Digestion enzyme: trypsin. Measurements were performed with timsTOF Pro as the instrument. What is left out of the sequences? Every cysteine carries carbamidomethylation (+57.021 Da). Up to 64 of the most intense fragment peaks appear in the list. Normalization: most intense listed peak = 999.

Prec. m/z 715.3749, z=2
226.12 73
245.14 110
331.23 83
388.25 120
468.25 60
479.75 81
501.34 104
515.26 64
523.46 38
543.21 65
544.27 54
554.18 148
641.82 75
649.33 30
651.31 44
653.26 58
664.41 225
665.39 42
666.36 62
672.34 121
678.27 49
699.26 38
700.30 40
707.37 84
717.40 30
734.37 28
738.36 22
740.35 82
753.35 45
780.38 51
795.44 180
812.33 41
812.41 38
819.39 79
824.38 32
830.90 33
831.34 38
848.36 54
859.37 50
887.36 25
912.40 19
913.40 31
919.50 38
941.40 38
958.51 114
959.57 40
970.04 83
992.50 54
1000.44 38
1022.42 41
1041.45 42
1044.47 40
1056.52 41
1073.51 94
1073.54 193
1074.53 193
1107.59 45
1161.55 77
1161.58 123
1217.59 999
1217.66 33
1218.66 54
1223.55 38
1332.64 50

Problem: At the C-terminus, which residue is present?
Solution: The residue is lysine (K).

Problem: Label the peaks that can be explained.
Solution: [(331.23, "y3 +LAK"), (388.25, "y4 +G"), (501.34, "y5 +L"), (664.41, "y6 +Y"), (795.44, "y7 +M"), (958.51, "y8 +Y"), (479.75, "y8++"), (1073.54, "y9 +D"), (1217.59, "y11 +GS"), (1056.52, "y9-NH3")]

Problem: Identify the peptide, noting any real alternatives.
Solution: VIGSDYMYLGLAK
Estimated confidence: very strong

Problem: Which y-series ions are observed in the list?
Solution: y3, y4, y5, y6, y7, y8, y9 and y11.